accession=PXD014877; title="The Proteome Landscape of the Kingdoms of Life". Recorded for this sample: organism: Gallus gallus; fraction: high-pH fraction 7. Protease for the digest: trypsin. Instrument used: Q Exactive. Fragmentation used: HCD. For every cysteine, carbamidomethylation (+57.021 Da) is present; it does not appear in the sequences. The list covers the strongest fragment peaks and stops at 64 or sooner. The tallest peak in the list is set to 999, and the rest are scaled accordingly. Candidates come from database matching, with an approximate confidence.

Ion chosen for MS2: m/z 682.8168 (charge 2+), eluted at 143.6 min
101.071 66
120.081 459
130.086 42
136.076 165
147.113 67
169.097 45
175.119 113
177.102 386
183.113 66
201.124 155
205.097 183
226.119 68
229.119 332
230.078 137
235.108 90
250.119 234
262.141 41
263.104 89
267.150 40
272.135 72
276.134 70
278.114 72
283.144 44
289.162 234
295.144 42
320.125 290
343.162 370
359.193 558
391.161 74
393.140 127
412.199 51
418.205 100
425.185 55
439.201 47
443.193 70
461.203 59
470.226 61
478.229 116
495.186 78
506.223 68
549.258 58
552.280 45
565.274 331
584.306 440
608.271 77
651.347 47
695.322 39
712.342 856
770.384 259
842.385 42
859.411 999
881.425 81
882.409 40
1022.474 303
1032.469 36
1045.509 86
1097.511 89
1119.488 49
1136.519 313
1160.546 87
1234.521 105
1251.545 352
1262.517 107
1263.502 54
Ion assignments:
y1	175.119
y2	289.162
y3	418.205
y4	565.274
y5	712.342
y6	859.411
y7	1022.474
y8	1136.519
y9	1251.545
b2	229.119
b3	343.162
b4	506.223
y2-NH3	272.135
y5-NH3	695.322
y6-NH3	842.385
y8-NH3	1119.488
y9-NH3	1234.521
a2	201.124
a4	478.229
int(DN)	230.078
int(NY-CO)	250.119
int(FF-CO)	267.150
int(NY)	278.114
int(FF)	295.144
int(FEN)	391.161
int(DNY)	393.140
int(NYF)	425.185
imm(F)	120.081
imm(Y)	136.076
Sequence: IDNYFFFENR
Assignment confidence: confident
Mods: none; Share of listed intensity explained: 61%; Observed mass: 1363.619 Da; Order not shown by the fragments: none